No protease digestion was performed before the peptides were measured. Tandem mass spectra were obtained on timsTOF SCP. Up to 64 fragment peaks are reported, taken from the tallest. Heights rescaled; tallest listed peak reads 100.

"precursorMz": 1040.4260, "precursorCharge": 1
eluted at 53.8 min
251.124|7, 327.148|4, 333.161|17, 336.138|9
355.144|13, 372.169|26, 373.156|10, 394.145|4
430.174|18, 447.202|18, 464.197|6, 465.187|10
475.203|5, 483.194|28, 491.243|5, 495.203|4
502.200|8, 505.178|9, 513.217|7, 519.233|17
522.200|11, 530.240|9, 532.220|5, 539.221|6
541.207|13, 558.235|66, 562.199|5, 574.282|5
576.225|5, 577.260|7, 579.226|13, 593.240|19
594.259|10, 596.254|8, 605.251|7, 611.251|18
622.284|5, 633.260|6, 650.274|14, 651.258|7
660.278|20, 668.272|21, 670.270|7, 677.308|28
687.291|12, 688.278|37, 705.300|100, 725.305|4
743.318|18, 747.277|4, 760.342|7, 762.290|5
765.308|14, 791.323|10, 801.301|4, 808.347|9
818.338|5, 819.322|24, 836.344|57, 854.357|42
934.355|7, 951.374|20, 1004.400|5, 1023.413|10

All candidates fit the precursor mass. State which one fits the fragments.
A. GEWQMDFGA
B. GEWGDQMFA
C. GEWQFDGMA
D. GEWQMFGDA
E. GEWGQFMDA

It's E: GEWGQFMDA. b and y ions matched to peaks: 5 for A, 6 for B, 4 for C, 5 for D and 10 for E.

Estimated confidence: 99%
Ions assigned: y4 = 483.194; y5 = 611.251; y6 = 668.272; y7 = 854.357; b3 = 373.156; b4 = 430.174; b5 = 558.235; b6 = 705.300; b7 = 836.344; b8 = 951.374; y4-H2O = 465.187; y5-H2O = 593.240; b5-NH3 = 541.207; b6-H2O = 687.291; b6-NH3 = 688.278; b7-H2O = 818.338; b7-NH3 = 819.322; b8-NH3 = 934.355; a5 = 530.240; a6 = 677.308; a7 = 808.347; internal GQF = 333.161; internal WGQ = 372.169; internal FMD = 394.145; internal GQFM = 464.197; internal WGQF = 519.233; internal QFMD = 522.200